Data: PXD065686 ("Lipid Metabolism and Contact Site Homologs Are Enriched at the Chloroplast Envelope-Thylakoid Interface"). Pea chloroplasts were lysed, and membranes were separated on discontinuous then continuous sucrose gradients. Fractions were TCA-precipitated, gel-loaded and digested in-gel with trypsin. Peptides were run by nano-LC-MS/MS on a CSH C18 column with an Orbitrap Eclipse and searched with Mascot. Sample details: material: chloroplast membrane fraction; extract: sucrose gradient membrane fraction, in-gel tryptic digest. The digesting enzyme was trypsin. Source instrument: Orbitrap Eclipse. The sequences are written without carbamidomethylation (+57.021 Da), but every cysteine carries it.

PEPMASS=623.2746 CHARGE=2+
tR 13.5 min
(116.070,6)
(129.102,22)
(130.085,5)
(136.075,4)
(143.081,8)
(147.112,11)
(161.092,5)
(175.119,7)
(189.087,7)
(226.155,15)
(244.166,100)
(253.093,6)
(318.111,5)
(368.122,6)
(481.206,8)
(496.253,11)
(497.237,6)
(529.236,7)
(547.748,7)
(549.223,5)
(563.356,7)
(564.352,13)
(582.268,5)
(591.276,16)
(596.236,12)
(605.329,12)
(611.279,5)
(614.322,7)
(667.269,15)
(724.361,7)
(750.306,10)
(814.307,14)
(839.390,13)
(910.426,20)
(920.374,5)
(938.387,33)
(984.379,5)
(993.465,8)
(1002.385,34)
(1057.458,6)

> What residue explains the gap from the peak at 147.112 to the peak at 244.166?
That is a gap of 97.054, so it matches proline (P) (residue mass 97.053).

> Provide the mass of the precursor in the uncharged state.
A neutral mass of 1244.535 Da follows from (m/z − 1.00728) × 2.

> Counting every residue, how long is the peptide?
Residue count: 11.

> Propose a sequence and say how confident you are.
STM[Oxidation]ADLDHDPK
Match probability: 99%

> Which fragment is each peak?
129.10 y1-H2O, 130.09 y1-NH3, 147.11 y1, 161.09 a2, 189.09 b2, 226.16 y2-H2O, 244.17 y2, 253.09 int(DH), 318.11 b3-H2O, 368.12 int(DHD), 481.21 int(DLDH), 496.25 y4, 497.24 y9-CH4SO++, 529.24 y9++, 591.28 parent-CH4SO++, 611.28 y5, 724.36 y6, 839.39 y7, 910.43 y8, 938.39 b9-CH4SO, 984.38 b9-H2O, 993.47 y9-CH4SO, 1002.39 b9, 1057.46 y9

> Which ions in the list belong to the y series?
y1, y2, y4, y5, y6, y7, y8 and y9.

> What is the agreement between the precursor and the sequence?
The error is +0.3 ppm relative to the theoretical m/z of 623.2744.

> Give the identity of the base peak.
m/z 244.166 corresponds to y2, i.e. the last 2 residues (PK), charge 1+.